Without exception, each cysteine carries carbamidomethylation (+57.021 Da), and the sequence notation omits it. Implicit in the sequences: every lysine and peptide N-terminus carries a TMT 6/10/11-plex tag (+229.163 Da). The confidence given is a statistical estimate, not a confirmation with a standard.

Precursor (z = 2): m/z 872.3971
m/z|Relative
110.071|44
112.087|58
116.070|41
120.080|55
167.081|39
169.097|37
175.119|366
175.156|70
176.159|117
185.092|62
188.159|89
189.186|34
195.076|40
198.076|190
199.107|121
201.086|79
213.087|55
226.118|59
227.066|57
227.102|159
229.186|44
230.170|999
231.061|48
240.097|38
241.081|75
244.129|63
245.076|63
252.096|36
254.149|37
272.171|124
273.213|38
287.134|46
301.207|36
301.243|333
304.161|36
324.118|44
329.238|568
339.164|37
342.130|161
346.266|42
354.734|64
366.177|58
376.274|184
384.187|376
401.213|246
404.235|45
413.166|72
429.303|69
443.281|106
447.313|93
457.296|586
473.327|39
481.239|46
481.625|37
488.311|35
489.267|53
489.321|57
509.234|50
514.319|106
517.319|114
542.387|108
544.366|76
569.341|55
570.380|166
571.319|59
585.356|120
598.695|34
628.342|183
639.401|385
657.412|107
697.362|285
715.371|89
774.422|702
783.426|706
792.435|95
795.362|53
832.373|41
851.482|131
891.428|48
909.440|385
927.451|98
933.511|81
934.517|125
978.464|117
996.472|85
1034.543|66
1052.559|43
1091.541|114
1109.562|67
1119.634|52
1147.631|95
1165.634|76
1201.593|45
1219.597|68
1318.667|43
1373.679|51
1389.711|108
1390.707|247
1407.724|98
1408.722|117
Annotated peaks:
112.087 → immonium R-NH3
175.119 → y1
230.170 → whole tag
287.134 → y2-NH3
301.243 → a1
304.161 → y2
329.238 → b1
384.187 → y3-NH3
401.213 → y3
429.303 → a2
457.296 → b2
542.387 → a3
570.380 → b3
571.319 → y5
628.342 → y6
639.401 → b4-H3PO4
697.362 → y7-H3PO4
851.482 → b6-H3PO4
909.440 → y9-H3PO4
Candidates, best first: {"VQIS(ph)PDS(ph)GGLPER": "99%"}
Error: -2.7 ppm; Explained intensity: 42%; Backbone bonds with an ion: 8 of 12; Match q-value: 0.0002; Organism: Homo sapiens; Order not fixed by the main ion series: S4-S7, G9-L10

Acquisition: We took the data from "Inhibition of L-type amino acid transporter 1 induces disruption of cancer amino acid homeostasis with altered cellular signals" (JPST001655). The sample was prepared from Homo sapiens. Phosphoproteomics of three human biliary tract cancer cell lines treated briefly with the LAT1 inhibitor JPH203 versus untreated controls. Cells were treated for 15 or 30 minutes to find immediate phosphorylation signaling changes. Experimental condition: material: biliary tract cancer cells; strain: KKU-100; time: 30 min; extract: Fe(III)-IMAC phosphopeptide enrichment. Proteolysis was carried out with trypsin. Acquisition was done on Q Exactive.